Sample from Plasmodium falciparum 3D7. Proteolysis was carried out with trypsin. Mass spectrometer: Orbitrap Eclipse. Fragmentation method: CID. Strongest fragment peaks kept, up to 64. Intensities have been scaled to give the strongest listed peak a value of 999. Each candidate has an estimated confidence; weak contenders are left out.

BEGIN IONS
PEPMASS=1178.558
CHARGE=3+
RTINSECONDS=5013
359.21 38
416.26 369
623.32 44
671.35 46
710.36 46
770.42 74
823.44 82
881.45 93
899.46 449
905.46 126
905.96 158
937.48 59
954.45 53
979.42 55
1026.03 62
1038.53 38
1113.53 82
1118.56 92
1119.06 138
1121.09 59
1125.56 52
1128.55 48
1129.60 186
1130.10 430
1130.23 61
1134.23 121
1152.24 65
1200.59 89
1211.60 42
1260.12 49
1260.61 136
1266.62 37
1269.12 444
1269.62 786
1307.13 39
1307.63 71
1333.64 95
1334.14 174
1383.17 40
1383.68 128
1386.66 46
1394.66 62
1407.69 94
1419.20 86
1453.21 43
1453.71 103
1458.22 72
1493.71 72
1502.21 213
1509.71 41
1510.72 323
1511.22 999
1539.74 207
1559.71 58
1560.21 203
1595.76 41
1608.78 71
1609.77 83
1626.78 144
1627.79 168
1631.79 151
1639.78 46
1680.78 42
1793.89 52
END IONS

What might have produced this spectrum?
[+229.1629]-EYTSINTNNSSSVPLGRGESVDEVAS[+79.9663]DGIAR
Match confidence: confident, 99%
Other possibilities: none

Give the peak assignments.
359.21 -> b1 | 416.26 -> y4 | 623.32 -> b3 | 671.35 -> y7-H3PO4 | 710.36 -> b4 | 770.42 -> y8-H3PO4 | 823.44 -> b5 | 899.46 -> y9-H3PO4 | 905.46 -> y18-H3PO4++ | 905.96 -> y18-H3PO4++ isotope | 937.48 -> b6 | 954.45 -> y18++ | 979.42 -> y9-H2O | 1038.53 -> b7 | 1118.56 -> b19++ | 1119.06 -> b19++ isotope | 1200.59 -> y12-H3PO4 | 1211.60 -> b21++ | 1260.12 -> b22-H2O++ | 1260.61 -> b22-NH3++ | 1266.62 -> b9 | 1269.12 -> b22++ | 1269.62 -> b22++ isotope | 1307.13 -> y26-H3PO4++ | 1307.63 -> y26-H3PO4++ isotope | 1333.64 -> b23++ | 1334.14 -> b23++ isotope | 1383.17 -> b24++ | 1383.68 -> b24++ isotope | 1386.66 -> y14-H3PO4 | 1453.21 -> b26-H3PO4++ | 1453.71 -> b26-H3PO4++ isotope | 1509.71 -> b12-H2O | 1510.72 -> b27-H3PO4++ | 1511.22 -> b27-H3PO4++ isotope | 1559.71 -> b27++ | 1560.21 -> b27++ isotope | 1595.76 -> b29-H3PO4++ | 1608.78 -> b13-H2O | 1609.77 -> b13-NH3 | 1626.78 -> b13 | 1627.79 -> b13 isotope